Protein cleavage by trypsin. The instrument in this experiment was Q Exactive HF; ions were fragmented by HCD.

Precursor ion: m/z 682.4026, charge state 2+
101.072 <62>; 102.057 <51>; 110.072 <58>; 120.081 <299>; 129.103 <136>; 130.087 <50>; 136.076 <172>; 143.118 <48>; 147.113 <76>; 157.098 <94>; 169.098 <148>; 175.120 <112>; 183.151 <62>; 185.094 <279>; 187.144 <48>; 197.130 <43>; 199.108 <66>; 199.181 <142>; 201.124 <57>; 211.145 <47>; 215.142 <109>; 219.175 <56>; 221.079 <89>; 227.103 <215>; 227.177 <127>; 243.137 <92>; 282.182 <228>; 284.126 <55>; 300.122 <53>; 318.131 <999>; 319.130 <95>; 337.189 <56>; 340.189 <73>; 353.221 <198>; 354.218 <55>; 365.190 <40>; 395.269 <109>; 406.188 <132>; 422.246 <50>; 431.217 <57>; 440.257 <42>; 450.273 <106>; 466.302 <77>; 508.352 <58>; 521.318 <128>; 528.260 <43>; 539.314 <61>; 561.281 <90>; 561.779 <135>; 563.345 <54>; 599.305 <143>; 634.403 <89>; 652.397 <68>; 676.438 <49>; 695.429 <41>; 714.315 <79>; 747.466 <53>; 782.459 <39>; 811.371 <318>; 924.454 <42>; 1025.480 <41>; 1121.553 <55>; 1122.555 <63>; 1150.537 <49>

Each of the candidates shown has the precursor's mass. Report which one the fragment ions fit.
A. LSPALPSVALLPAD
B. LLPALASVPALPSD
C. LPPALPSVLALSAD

B; LLPALASVPALPSD. b and y ions with a match: 1 for A, 7 for B and 1 for C.

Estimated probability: 99%
Identified fragments:
318.13	y3
282.18	int LPA
353.22	int PALA
599.31	y6
199.18	a2
227.18	b2
395.27	b4
221.08	y2
508.35	b5
431.22	y4
300.12	y3-H2O
440.26	int PALAS